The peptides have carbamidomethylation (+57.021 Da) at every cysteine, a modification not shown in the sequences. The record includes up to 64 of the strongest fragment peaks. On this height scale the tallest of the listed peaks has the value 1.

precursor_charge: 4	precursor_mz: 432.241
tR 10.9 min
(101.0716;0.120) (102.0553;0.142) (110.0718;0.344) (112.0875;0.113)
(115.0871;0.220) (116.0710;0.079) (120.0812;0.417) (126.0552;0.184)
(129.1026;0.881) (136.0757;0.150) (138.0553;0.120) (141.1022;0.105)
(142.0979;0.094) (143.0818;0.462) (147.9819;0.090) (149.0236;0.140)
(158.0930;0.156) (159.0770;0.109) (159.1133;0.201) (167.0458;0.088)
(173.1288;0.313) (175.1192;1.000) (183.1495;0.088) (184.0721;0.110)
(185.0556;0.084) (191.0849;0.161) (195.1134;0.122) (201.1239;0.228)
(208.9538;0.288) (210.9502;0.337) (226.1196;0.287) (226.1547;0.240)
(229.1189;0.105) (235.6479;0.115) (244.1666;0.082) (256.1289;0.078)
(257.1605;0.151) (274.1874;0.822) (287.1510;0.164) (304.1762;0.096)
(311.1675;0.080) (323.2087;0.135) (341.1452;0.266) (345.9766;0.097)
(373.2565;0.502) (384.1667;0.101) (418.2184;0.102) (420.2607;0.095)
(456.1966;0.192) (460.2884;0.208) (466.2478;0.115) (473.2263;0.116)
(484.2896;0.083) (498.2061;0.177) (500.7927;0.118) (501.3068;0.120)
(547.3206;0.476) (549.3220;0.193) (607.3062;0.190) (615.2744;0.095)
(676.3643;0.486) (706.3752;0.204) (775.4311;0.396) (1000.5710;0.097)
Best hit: NNFRPPPKVESSVVR, almost certain
Elemental formula: C76H124N24O22
Share of listed intensity explained: 41%
Organism: Homo sapiens
Ions assigned:
(101.0716;0.120)(?) (102.0553;0.142)(imm E) (110.0718;0.344)(?) (112.0875;0.113)(imm R-NH3)
(115.0871;0.220)(?) (116.0710;0.079)(?) (120.0812;0.417)(imm F) (126.0552;0.184)(?)
(129.1026;0.881)(?) (136.0757;0.150)(?) (138.0553;0.120)(?) (141.1022;0.105)(?)
(142.0979;0.094)(?) (143.0818;0.462)(?) (147.9819;0.090)(?) (149.0236;0.140)(?)
(158.0930;0.156)(y1-NH3+) (159.0770;0.109)(?) (159.1133;0.201)(?) (167.0458;0.088)(?)
(173.1288;0.313)(?) (175.1192;1.000)(y1+) (183.1495;0.088)(?) (184.0721;0.110)(?)
(185.0556;0.084)(?) (191.0849;0.161)(?) (195.1134;0.122)(?) (201.1239;0.228)(?)
(208.9538;0.288)(?) (210.9502;0.337)(?) (226.1196;0.287)(?) (226.1547;0.240)(?)
(229.1189;0.105)(?) (235.6479;0.115)(?) (244.1666;0.082)(?) (256.1289;0.078)(?)
(257.1605;0.151)(y2-NH3+) (274.1874;0.822)(y2+) (287.1510;0.164)(?) (304.1762;0.096)(?)
(311.1675;0.080)(?) (323.2087;0.135)(int(PPK)) (341.1452;0.266)(?) (345.9766;0.097)(?)
(373.2565;0.502)(y3+) (384.1667;0.101)(?) (418.2184;0.102)(int(NFR)) (420.2607;0.095)(int(PPPK))
(456.1966;0.192)(?) (460.2884;0.208)(y4+) (466.2478;0.115)(?) (473.2263;0.116)(?)
(484.2896;0.083)(?) (498.2061;0.177)(?) (500.7927;0.118)(y9++) (501.3068;0.120)(?)
(547.3206;0.476)(y5+) (549.3220;0.193)(y10++) (607.3062;0.190)(?) (615.2744;0.095)(?)
(676.3643;0.486)(y6+) (706.3752;0.204)(?) (775.4311;0.396)(y7+) (1000.5710;0.097)(y9+)

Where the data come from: Organism of origin: Homo sapiens. Conditions of this sample: strain: primary human umbilical vein endothelial cells (HUVEC); material: cells; extract: nuclear protein fraction; treatment: untreated control; method: Q Exactive, data-dependent label-free. Peptides were generated by digestion with trypsin. Note that fragmentation was by HCD.